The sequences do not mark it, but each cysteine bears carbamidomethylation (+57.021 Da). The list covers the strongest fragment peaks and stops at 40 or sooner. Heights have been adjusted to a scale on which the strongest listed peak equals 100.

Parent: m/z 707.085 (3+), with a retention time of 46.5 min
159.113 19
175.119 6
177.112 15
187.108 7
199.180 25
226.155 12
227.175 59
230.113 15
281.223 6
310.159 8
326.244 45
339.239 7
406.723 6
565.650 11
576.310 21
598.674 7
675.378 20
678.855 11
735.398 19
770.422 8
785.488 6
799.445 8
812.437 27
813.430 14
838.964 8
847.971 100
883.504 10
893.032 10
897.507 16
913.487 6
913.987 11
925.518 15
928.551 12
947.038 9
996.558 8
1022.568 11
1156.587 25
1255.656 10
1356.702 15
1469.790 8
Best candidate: LLVVPKLTVCALHVTQTAR
Reliability: secure
Elemental formula: C95H167N27O25S; Intensity explained: 78%; Bond coverage: 14 of 18; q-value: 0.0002; From protein: Large ribosomal subunit protein eL18 (RpL18, Q9VS34); Protein positions: 92-110; Taxon: Drosophila melanogaster
Assignments:
mz,ion
175.119,y1 +R
576.310,y5
675.378,y6 +V
812.437,y7 +H
406.723,y7++
925.518,y8 +L
996.558,y9 +A
1156.587,y10 +C
1255.656,y11 +V
1356.702,y12 +T
678.855,y12++
1469.790,y13 +L
735.398,y13++
799.445,y14++ +K
847.971,y15++ +P
897.507,y16++ +V
598.674,y16+++
947.038,y17++ +V
227.175,b2 +LL
326.244,b3 +V
838.964,y15-H2O++
928.551,b17-H2O++
199.180,a2
226.155,internal-PK
230.113,internal-TQ
339.239,internal-PKL

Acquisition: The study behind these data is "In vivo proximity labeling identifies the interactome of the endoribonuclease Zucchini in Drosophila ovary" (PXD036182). Species: Drosophila melanogaster. Ovaries lysed in SDS, acetone precipitated, urea denatured, reduced, alkylated, trypsin digested; biotinylated peptides enriched on streptavidin beads and eluted with acetonitrile/TFA; label-free LC-MS/MS on Orbitrap Eclipse. Experimental condition: material: ovary; extract: streptavidin-enriched biotinylated peptides. Protein cleavage by trypsin. Mass spectrometer Orbitrap Eclipse, fragmentation HCD.